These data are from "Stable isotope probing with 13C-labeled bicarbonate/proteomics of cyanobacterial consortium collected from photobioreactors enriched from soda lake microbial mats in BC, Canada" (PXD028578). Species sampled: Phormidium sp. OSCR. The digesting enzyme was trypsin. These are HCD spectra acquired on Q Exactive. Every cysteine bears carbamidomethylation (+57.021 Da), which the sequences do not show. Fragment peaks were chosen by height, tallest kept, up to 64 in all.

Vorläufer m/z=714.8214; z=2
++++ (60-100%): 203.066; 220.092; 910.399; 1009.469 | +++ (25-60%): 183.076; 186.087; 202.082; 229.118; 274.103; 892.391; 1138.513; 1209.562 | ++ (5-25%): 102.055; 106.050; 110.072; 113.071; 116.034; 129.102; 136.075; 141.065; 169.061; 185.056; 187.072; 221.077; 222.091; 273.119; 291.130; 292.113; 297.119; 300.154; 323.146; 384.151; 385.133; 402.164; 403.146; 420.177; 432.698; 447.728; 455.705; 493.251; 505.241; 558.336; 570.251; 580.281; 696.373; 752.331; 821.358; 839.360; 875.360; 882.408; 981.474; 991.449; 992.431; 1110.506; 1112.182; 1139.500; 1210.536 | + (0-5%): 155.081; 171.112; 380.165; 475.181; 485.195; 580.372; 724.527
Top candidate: ANHGLSGDSAVEANS [99%]
Molecular formula: C56H89N19O25
Explained intensity: 75%
Bonds covered: 12 of 14
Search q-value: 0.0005
Neutral mass: 1427.628 Da
Interpreted peaks: 102.055 -> imm(E), 106.050 -> y1, 110.072 -> imm(H), 169.061 -> b2-NH3, 171.112 -> GL internal, 186.087 -> b2, 202.082 -> y2-H2O, 203.066 -> y2-NH3, 220.092 -> y2, 229.118 -> VE internal, 273.119 -> y3-H2O, 274.103 -> y3-NH3, 291.130 -> y3, 300.154 -> AVE internal, 323.146 -> b3, 380.165 -> b4, 402.164 -> y4-H2O, 403.146 -> y4-NH3, 420.177 -> y4, 455.705 -> b10++, 493.251 -> b5, 505.241 -> b11++, 580.281 -> b6, 752.331 -> b8, 821.358 -> b9-H2O, 839.360 -> b9, 882.408 -> a10, 892.391 -> b10-H2O, 910.399 -> b10, 981.474 -> a11, 991.449 -> b11-H2O, 992.431 -> b11-NH3, 1009.469 -> b11, 1138.513 -> b12, 1209.562 -> b13